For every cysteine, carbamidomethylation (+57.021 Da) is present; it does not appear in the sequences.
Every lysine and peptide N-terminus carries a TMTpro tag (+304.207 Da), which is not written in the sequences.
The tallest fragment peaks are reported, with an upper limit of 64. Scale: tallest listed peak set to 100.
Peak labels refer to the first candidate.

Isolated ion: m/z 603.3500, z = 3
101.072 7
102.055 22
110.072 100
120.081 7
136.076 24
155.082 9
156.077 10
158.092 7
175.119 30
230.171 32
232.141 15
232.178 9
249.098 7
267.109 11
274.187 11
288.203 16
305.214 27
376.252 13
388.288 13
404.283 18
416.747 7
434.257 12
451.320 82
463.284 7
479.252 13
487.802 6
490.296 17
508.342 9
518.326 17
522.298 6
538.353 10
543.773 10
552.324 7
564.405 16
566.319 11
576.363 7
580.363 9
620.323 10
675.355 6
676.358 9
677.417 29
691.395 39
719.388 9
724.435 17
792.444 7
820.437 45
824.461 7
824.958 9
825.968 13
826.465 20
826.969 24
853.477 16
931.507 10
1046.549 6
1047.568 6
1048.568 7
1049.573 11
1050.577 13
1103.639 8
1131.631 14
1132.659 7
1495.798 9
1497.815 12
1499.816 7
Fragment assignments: 451.32 y1 | 580.36 y2 | 677.42 y3 | 434.26 b1 | 416.75 b4^2 | 1131.63 b7 | 566.32 b7^2 | 1103.64 a7 | 102.06 immonium E | 305.21 tag ion
Likeliest peptide: ERIEAVEPEK, probability 98%
Chemical formula: C67[13C]14H136N16[15N]4O25
Precursor error: -3.0 ppm
Bonds covered: 5 of 9
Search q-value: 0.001

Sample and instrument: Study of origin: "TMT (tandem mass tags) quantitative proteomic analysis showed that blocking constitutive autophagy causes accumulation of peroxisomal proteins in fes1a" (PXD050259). Sampled organism(s): Arabidopsis thaliana. Recorded for this sample: material: seedlings; medium: MS solid medium. Cleavage enzyme: trypsin. How were the spectra acquired? On Q Exactive HF, using HCD.